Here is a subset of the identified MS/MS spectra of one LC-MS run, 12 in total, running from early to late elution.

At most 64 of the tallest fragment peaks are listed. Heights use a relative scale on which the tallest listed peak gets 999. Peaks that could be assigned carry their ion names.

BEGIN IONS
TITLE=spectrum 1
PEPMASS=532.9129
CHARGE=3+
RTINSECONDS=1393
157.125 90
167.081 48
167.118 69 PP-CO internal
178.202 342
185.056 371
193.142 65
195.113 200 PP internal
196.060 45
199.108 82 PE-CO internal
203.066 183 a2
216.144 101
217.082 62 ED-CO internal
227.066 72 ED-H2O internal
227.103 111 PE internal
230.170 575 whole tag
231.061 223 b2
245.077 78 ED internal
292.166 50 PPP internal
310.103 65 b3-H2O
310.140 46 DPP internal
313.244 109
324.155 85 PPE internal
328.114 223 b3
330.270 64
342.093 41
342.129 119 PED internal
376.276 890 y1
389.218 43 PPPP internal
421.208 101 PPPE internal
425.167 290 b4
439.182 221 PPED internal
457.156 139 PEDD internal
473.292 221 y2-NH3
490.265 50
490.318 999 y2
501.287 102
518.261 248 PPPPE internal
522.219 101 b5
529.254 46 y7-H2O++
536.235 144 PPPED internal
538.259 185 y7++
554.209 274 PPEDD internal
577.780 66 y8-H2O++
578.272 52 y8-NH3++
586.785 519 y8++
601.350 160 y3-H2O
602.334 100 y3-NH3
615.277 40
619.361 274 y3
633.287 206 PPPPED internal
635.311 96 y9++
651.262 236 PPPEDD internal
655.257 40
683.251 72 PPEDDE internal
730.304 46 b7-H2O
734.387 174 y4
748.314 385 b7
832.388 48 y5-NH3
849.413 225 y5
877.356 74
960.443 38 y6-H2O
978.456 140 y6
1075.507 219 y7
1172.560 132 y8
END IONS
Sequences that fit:
1. DDPPPPEDDENK[TMT6plex], probability 99%
Modified residues: a TMT 6/10/11-plex tag on K12
Chemical formula: C64[13C]4H102N15[15N]O28
Source protein: S-phase kinase-associated protein 1 (Skp1, Q9WTX5)
Neutral mass: 1595.717 Da

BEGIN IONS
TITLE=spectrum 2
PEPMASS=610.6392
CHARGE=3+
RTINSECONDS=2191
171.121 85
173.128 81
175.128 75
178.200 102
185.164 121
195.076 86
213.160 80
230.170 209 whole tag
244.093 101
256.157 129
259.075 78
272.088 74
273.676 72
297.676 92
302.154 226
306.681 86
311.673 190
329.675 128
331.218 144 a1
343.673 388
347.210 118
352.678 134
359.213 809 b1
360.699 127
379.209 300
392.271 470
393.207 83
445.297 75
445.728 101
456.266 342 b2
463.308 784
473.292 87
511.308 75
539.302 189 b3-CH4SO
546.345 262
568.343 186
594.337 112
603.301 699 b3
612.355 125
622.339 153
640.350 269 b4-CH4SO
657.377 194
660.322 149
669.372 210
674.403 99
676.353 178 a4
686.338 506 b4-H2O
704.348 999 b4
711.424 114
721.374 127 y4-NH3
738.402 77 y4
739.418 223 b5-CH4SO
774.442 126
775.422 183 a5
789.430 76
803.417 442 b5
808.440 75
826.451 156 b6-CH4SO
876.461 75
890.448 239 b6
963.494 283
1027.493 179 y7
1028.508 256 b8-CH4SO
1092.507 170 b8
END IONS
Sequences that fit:
1. [TMT6plex]-EPM[Oxidation]TVSSDQM[Dioxidation]AK[TMT6plex], probability 85%
Modified residues: a TMT 6/10/11-plex tag on the N-terminus, oxidation on M3, dioxidation on M10 and a TMT 6/10/11-plex tag on K12
Chemical formula: C69[13C]8H130N16[15N]2O28S2
Source protein: Carbonic anhydrase 3 (Ca3, P16015)
Neutral mass: 1828.896 Da

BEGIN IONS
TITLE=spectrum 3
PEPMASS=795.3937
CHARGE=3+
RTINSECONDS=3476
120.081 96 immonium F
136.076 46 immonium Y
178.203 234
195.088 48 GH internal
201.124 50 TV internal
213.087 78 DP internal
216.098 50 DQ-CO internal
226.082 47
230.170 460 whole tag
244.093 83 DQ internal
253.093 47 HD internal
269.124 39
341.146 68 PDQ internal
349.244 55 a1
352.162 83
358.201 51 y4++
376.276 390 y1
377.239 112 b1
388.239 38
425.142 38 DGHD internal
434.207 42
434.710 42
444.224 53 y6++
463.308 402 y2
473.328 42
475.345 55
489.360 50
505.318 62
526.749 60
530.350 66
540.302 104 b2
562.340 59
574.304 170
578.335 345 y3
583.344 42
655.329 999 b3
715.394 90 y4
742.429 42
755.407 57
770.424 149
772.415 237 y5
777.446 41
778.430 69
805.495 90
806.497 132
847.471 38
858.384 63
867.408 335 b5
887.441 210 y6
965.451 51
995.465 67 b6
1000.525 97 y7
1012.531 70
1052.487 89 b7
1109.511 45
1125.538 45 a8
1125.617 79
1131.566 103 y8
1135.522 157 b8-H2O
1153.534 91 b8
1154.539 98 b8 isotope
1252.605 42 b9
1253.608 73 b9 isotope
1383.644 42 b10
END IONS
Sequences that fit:
1. [TMT6plex]-FYDPDQGTVMIDGHDSK[TMT6plex] as its M+1 isotope, probability 99%
Modified residues: a TMT 6/10/11-plex tag on the N-terminus and a TMT 6/10/11-plex tag on K17
Chemical formula: C99[13C]8H161N23[15N]2O34S
Source protein: Bile salt export pump (Abcb11, Q9QY30)
Neutral mass: 2383.159 Da (M+1 peak)

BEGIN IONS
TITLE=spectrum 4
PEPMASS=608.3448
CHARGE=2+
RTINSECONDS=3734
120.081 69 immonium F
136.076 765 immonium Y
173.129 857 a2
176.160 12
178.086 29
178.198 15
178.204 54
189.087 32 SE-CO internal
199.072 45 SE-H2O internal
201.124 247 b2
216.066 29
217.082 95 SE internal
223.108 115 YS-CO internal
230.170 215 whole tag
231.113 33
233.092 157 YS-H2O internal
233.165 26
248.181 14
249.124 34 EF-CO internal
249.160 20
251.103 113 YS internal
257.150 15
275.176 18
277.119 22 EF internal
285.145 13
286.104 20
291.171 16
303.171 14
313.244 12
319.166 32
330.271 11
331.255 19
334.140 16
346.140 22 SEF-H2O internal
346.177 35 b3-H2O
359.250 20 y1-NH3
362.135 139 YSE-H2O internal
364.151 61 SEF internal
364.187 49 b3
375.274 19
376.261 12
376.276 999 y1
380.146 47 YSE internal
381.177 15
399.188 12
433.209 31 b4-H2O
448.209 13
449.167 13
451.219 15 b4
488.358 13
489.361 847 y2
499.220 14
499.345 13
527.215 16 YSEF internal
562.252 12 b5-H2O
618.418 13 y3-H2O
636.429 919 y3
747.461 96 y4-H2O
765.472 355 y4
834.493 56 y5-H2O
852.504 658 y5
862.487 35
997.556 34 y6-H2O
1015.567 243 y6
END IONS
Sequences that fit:
1. SIYSEFLK[TMT6plex], probability 99%
Modified residues: a TMT 6/10/11-plex tag on K8
Chemical formula: C55[13C]4H91N10[15N]O16
Source protein: 2-aminomuconic semialdehyde dehydrogenase (Aldh8a1, Q8BH00)
Neutral mass: 1214.675 Da

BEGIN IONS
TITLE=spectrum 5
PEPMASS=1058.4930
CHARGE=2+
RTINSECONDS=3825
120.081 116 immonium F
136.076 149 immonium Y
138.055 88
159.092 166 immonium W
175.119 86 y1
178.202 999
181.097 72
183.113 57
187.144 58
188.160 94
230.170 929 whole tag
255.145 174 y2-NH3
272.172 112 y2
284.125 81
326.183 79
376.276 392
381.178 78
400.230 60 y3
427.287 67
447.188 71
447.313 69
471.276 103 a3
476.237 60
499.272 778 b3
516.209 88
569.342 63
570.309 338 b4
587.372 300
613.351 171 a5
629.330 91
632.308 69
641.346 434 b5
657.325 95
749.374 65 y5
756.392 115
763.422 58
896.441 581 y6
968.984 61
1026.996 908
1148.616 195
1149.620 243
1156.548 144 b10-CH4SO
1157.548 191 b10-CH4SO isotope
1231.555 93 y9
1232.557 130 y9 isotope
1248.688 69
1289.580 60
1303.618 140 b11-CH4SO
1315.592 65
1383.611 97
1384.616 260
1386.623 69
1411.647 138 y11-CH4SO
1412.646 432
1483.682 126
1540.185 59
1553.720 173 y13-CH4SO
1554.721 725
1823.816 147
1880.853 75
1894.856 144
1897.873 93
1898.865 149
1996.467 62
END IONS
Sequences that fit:
1. [TMT6plex]-PGDAAPM[Oxidation]GYDFWYQPR, probability 98%
Modified residues: a TMT 6/10/11-plex tag on the N-terminus and oxidation on M7
Chemical formula: C95[13C]4H135N22[15N]O27S
Source protein: Methanethiol oxidase (Selenbp1, P17563)
Neutral mass: 2114.971 Da

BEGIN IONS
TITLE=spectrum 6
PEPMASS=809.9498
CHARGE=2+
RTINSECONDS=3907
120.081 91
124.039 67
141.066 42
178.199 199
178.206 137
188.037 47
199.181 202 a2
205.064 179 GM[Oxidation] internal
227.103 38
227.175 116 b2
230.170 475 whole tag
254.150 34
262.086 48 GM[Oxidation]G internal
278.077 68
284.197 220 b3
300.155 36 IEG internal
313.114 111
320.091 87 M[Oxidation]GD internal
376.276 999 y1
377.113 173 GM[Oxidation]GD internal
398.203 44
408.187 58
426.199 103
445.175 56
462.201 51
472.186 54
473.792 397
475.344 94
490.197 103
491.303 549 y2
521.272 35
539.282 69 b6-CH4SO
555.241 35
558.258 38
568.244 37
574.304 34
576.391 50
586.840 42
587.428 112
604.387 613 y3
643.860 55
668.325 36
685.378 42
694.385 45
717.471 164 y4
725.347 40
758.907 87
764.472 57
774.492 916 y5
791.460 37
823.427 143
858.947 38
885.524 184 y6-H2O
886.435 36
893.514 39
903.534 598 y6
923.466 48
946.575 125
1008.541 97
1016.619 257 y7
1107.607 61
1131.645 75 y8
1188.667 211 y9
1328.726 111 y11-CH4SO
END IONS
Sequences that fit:
1. LLGM[Oxidation]GDIEGLIDK[TMT6plex], probability 99%
Modified residues: oxidation on M4 and a TMT 6/10/11-plex tag on K13
Chemical formula: C68[13C]4H124N15[15N]O23S
Neutral mass: 1617.885 Da

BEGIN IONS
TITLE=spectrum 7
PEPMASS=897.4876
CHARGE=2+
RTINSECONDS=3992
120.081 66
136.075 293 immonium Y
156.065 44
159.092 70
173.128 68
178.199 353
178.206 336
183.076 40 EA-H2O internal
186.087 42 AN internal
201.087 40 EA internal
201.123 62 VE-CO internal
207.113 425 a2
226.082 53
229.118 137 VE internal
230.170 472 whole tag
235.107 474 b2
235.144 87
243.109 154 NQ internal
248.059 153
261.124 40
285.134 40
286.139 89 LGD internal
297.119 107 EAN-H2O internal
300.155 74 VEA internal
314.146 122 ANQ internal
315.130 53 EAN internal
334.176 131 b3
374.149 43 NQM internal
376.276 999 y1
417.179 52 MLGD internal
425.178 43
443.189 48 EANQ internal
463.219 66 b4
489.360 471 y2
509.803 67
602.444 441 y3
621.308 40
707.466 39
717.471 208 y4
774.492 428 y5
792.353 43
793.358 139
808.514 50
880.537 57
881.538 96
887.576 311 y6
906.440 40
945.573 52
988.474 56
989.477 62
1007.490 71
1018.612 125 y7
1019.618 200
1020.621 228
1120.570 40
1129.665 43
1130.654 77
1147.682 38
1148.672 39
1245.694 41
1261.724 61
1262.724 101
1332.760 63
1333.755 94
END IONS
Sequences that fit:
1. AYVEANQMLGDLIK[TMT6plex], probability 99%
Modified residues: a TMT 6/10/11-plex tag on K14
Chemical formula: C77[13C]4H133N18[15N]O24S
Neutral mass: 1792.961 Da

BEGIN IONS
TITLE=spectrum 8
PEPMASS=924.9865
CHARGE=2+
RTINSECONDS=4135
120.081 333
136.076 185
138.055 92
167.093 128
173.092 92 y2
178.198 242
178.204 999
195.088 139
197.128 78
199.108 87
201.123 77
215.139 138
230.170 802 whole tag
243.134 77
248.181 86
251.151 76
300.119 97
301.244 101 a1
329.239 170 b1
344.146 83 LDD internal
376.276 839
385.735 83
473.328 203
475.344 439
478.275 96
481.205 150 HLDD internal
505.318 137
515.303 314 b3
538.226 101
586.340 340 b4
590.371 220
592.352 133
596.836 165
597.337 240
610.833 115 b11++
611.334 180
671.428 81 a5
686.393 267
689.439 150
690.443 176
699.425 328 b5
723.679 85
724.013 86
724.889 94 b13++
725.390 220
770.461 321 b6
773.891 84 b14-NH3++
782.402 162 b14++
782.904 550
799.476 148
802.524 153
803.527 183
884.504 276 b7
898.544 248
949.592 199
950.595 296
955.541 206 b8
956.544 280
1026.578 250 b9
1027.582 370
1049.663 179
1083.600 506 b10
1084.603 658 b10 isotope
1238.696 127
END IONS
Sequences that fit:
1. [TMT6plex]-VADALANAAGHLDDLPG, probability 99%
Modified residues: a TMT 6/10/11-plex tag on the N-terminus
Chemical formula: C77[13C]4H130N21[15N]O27
Neutral mass: 1847.958 Da

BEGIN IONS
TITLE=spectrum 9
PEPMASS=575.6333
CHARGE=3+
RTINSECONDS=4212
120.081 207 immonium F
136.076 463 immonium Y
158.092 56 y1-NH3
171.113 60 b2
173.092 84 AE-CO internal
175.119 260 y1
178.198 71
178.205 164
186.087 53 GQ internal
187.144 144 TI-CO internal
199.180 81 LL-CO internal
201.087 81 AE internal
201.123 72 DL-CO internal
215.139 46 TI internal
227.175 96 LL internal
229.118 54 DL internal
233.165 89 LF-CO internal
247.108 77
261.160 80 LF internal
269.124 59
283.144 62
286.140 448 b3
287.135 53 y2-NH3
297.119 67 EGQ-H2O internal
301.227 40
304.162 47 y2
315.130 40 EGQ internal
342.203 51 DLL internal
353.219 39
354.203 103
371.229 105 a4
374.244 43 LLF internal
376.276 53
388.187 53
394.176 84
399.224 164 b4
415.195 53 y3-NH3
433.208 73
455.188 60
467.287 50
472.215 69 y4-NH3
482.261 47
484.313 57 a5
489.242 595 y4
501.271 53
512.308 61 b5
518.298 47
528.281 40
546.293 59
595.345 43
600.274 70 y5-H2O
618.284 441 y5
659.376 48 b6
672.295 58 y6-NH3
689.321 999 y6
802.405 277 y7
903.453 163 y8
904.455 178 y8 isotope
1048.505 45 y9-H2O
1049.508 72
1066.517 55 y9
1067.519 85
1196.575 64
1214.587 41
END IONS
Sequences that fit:
1. LGDLLFYTIAEGQER, probability 99%
Modified residues: none
Chemical formula: C78H121N19O25
Source protein: Glutaminase liver isoform, mitochondrial (Gls2, Q571F8)
Neutral mass: 1723.878 Da

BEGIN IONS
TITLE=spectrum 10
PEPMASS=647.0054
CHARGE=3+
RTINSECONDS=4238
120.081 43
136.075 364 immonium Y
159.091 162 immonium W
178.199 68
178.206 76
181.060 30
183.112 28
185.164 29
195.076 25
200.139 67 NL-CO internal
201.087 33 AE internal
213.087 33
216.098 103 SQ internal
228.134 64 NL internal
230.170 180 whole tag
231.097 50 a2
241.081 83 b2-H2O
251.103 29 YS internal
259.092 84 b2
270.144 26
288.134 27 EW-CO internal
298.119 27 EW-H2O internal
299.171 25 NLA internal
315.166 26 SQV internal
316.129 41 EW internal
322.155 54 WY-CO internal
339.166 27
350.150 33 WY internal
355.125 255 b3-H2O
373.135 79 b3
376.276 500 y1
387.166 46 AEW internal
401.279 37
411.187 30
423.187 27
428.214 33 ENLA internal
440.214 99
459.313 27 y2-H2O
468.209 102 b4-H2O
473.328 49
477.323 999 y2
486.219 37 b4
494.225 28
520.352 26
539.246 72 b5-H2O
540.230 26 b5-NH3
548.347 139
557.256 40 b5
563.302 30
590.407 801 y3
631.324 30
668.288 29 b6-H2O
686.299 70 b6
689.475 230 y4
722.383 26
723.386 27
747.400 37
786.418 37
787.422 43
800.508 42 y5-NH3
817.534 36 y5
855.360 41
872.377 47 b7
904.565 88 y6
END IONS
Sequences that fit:
1. EENLAEWYSQVITK[TMT6plex], probability 99%
Modified residues: a TMT 6/10/11-plex tag on K14
Chemical formula: C85[13C]4H136N19[15N]O28
Source protein: Bifunctional glutamate/proline--tRNA ligase (Eprs1, Q8CGC7)
Neutral mass: 1937.994 Da

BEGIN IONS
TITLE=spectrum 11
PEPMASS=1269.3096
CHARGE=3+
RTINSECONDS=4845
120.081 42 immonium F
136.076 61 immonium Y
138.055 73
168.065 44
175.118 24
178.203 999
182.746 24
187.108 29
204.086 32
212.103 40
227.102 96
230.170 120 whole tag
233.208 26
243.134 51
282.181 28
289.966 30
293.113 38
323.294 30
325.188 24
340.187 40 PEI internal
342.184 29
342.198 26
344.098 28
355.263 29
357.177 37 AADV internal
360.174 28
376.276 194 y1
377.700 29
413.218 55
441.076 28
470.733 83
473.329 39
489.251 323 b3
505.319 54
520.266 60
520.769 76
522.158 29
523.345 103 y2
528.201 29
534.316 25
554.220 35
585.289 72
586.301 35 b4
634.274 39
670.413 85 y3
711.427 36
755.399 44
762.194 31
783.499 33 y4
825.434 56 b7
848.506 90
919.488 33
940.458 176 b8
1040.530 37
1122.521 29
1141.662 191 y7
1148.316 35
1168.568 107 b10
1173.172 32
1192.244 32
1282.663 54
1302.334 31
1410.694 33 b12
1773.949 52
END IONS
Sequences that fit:
1. [TMT6plex]-GSDPPAADVEIEYVTEEPEIYEPNFIFFK[TMT6plex] as its M+2 isotope, probability 90%
Modified residues: a TMT 6/10/11-plex tag on the N-terminus and a TMT 6/10/11-plex tag on K29
Chemical formula: C172[13C]8H261N33[15N]2O55
Source protein: Splicing factor 3B subunit 2 (Sf3b2, Q3UJB0)
Neutral mass: 3804.907 Da (M+2 peak)

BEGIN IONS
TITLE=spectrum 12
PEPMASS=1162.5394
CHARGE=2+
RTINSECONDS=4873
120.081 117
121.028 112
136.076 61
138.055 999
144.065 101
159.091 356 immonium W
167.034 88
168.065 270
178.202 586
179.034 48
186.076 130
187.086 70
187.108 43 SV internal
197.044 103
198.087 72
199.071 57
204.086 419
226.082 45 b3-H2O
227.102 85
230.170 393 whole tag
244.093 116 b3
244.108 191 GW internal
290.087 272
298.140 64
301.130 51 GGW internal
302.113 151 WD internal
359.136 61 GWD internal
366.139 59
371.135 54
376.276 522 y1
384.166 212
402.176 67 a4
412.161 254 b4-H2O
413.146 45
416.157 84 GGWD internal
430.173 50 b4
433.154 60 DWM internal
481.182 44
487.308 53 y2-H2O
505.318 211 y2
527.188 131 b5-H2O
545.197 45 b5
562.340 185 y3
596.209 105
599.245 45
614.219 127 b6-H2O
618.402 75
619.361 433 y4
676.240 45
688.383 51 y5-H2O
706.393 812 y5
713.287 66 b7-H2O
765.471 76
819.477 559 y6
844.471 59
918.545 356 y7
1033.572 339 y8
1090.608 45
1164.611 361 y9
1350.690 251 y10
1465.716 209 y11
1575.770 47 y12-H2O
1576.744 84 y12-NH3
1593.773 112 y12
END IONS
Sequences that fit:
1. EGGWDSVQDWMDVLSGGEK[TMT6plex], probability 99%
Modified residues: a TMT 6/10/11-plex tag on K19
Chemical formula: C98[13C]4H151N24[15N]O35S
Source protein: ATP-binding cassette sub-family D member 3 (Abcd3, P55096)
Neutral mass: 2323.064 Da

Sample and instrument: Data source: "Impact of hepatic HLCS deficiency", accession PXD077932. The sample was sourced from Mus musculus. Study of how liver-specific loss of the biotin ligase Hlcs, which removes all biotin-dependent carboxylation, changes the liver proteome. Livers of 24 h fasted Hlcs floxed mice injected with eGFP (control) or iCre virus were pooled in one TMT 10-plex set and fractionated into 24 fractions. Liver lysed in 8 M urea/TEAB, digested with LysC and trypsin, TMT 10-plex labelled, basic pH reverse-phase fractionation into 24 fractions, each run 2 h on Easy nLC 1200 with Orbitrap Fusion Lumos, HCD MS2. Recorded for this sample: run type: fraction series; material: liver; genotype: Hlcs floxed; time: 24 h fasted; tmt mix: eGFP-injected control and iCre-injected Hlcs liver knockout; fraction: 13. The proteins were cleaved with trypsin. Mass spectrometer: Orbitrap Fusion Lumos. Fragmentation method: HCD.